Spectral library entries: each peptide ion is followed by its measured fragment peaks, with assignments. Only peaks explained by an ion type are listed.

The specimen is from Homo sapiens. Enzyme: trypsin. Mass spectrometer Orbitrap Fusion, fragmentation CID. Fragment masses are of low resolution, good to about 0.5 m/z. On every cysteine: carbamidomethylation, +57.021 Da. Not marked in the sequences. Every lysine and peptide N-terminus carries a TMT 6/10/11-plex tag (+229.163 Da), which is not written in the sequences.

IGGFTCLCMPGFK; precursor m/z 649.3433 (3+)
339.39,67 "y4 2+"
376.27,29 "y1"
377.29,5 "y1 isotope"
404.97,16 "y5 2+"
484.90,5 "y6 2+"
490.00,16 "b7 2+"
523.34,11 "y2"
570.06,62 "b8 2+"
580.35,12 "y3"
581.32,4 "y3 isotope"
635.66,58 "b9 2+"
677.46,100 "y4"
678.49,41 "y4 isotope"
683.95,4 "b10 2+"
703.48,2 "b11-H2O 2+"
705.38,1 "b5"
712.65,11 "b11 2+"
786.34,58 "b12 2+"
808.46,8 "y5"
809.51,4 "y5 isotope"
865.42,3 "b6"
968.49,4 "y6"
969.49,2 "y6 isotope"
978.54,5 "b7"
979.69,3 "b7 isotope"
1138.62,14 "b8"
1139.63,9 "b8 isotope"
1269.63,27 "b9"
1270.68,25 "b9 isotope"
Confidence: 99%

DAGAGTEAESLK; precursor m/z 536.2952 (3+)
376.26,64 "y1"
377.29,8 "y1 isotope"
407.20,4 "b7-H2O 2+"
451.83,13 "b8 2+"
489.42,13 "y2"
490.48,1 "y2 isotope"
507.25,2 "b9-H2O 2+"
516.38,30 "b9 2+"
530.44,40 "precursor-H2O 3+"
550.91,15 "b10-H2O 2+"
559.88,30 "b10 2+"
576.54,18 "y3"
607.46,100 "b11-H2O 2+"
616.42,58 "b11 2+"
831.36,3 "b7"
832.40,2 "b7 isotope"
902.38,2 "b8"
1100.50,4 "b10-H2O"
1101.38,2 "b10-H2O isotope"
Confidence: 99%